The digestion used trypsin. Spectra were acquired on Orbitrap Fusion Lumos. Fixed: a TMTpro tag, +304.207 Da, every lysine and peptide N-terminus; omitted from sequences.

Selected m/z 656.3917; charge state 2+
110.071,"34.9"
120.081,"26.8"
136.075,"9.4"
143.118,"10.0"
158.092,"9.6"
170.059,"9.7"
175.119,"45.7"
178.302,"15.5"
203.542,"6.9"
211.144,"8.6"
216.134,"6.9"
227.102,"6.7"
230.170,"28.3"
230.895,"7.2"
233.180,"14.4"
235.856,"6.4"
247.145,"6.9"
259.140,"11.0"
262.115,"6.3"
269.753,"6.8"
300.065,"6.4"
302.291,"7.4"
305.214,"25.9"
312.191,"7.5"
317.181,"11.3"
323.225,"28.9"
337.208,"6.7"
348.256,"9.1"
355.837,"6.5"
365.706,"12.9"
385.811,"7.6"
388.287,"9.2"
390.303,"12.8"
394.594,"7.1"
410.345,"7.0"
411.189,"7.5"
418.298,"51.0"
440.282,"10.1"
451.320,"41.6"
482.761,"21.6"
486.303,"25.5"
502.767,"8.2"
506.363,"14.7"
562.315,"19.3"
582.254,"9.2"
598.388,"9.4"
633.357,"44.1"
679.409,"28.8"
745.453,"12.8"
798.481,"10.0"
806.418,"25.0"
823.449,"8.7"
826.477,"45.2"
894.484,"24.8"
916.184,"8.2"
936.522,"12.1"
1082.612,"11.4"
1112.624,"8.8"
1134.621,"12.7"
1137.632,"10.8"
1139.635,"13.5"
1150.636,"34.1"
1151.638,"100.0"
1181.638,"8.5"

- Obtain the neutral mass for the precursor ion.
  1310.769 Da; that is (m/z − 1.00728) times 2.

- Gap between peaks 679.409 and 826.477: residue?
  Difference 147.068, in line with phenylalanine (F) (residue mass 147.068).

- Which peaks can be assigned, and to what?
  y1+ (175.119); y4+ (486.303); y6+ (823.449); y7+ (894.484); b1+ (418.298); b3+ (679.409); b4+ (826.477); y1-NH3+ (158.092); y2-NH3+ (259.140); y6-NH3+ (806.418); a1+ (390.303); a4+ (798.481); int(PLT) (312.191); F immonium (120.081); tag ion (305.214)

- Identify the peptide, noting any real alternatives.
  LAW(kyn)FPLTR
Posterior probability: 0.90

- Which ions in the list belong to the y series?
  y1, y4, y6 and y7.

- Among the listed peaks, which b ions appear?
  b1, b3 and b4.

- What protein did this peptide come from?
  Dysferlin (Dysf, Q9ESD7), residues 1265 to 1272.

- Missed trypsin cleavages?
  No missed sites.